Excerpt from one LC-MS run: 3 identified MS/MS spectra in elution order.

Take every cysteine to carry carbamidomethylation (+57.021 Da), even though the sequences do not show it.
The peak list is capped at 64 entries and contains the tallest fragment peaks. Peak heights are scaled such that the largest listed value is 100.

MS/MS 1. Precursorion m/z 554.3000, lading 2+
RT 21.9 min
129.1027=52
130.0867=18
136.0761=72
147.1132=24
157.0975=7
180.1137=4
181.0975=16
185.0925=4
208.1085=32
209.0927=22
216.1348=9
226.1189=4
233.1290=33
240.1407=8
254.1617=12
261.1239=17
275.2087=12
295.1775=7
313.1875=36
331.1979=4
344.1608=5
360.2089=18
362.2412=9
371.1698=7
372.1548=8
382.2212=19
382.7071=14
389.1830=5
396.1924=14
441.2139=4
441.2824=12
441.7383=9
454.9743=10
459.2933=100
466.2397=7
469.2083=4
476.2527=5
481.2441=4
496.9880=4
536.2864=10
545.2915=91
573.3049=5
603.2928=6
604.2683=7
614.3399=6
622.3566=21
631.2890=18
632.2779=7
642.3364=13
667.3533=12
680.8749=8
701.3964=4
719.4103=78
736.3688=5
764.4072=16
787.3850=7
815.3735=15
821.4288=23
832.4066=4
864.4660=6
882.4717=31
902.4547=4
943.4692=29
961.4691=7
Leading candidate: QPYPYPSKK
Probability correct: 99%
Bond coverage: 7 of 8
Assigned peaks:
- y1-H2O, 129.1027
- y1-NH3, 130.0867
- imm(Y), 136.0761
- y1, 147.1132
- internal PS-CO, 157.0975
- internal PS, 185.0925
- b2-H2O, 208.1085
- b2-NH3, 209.0927
- internal SK, 216.1348
- b2, 226.1189
- internal PY-CO, 233.1290
- internal PY, 261.1239
- y2, 275.2087
- internal PSK-H2O, 295.1775
- internal PSK, 313.1875
- y6^2, 360.2089
- y3, 362.2412
- b3-H2O, 371.1698
- b3-NH3, 372.1548
- b3, 389.1830
- y4-H2O, 441.2824
- y7^2, 441.7383
- y4, 459.2933
- b4-NH3, 469.2083
- internal YPSK, 476.2527
- b8^2, 481.2441
- precursor-H2O^2, 545.2915
- internal PYPSK, 573.3049
- y5, 622.3566
- b5-H2O, 631.2890
- b5-NH3, 632.2779
- y6-H2O, 701.3964
- y6, 719.4103
- b7-H2O, 815.3735
- y7-H2O, 864.4660
- y7, 882.4717
- b8-H2O, 943.4692

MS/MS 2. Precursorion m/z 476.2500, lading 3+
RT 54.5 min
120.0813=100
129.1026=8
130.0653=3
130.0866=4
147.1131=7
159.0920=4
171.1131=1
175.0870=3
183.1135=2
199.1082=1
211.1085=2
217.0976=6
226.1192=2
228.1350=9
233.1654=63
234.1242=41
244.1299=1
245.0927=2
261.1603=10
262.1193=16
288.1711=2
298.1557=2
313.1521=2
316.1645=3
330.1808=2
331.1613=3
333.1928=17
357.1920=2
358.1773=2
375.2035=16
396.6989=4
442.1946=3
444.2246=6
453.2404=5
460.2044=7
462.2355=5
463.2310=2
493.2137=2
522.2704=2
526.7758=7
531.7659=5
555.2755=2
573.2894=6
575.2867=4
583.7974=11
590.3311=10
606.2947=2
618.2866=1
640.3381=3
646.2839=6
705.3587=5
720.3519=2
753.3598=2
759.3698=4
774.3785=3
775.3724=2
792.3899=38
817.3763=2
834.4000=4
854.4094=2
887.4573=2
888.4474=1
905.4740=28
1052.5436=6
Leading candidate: FINFISDKEWK
Probability correct: 90%
Bond coverage: 10 of 10
Assigned peaks:
- imm(F), 120.0813
- y1-H2O, 129.1026
- y1-NH3, 130.0866
- y1, 147.1131
- imm(W), 159.0920
- internal IN, 228.1350
- a2, 233.1654
- internal NF-CO, 234.1242
- internal DK, 244.1299
- b2, 261.1603
- internal NF, 262.1193
- internal SDK-H2O, 313.1521
- y2-NH3, 316.1645
- internal SDK, 331.1613
- y2, 333.1928
- b3-H2O, 357.1920
- b3-NH3, 358.1773
- b3, 375.2035
- y6^2, 396.6989
- y3-H2O, 444.2246
- y7^2, 453.2404
- internal SDKE, 460.2044
- y3, 462.2355
- b4, 522.2704
- y8^2, 526.7758
- y9-NH3^2, 575.2867
- y9^2, 583.7974
- y4, 590.3311
- y10^2, 640.3381
- y5, 705.3587
- y6-H2O, 774.3785
- y6, 792.3899
- y7-H2O, 887.4573
- y7-NH3, 888.4474
- y7, 905.4740
- y8, 1052.5436

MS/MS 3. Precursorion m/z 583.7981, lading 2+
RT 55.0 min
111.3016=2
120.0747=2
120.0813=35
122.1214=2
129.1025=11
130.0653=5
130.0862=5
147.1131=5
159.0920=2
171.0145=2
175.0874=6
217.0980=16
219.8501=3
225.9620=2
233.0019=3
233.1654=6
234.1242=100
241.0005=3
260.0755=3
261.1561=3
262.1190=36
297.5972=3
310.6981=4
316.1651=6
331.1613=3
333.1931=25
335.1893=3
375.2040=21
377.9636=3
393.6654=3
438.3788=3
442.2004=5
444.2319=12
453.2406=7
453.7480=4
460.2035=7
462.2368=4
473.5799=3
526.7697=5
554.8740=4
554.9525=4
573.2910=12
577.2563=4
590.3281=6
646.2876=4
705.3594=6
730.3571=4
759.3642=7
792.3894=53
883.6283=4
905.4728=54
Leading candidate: NFISDKEWK
Probability correct: 99%
Bond coverage: 8 of 8
Assigned peaks:
- imm(F), 120.0813
- y1-H2O, 129.1025
- y1-NH3, 130.0862
- y1, 147.1131
- imm(W), 159.0920
- a2, 234.1242
- b2, 262.1190
- y2-NH3, 316.1651
- internal SDK, 331.1613
- y2, 333.1931
- b3, 375.2040
- y7^2, 453.2406
- internal SDKE, 460.2035
- b4, 462.2368
- y8^2, 526.7697
- b5, 577.2563
- y4, 590.3281
- b6, 705.3594
- y6, 792.3894
- y7, 905.4728

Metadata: The sample was taken from Homo sapiens. Fragmentation by HCD.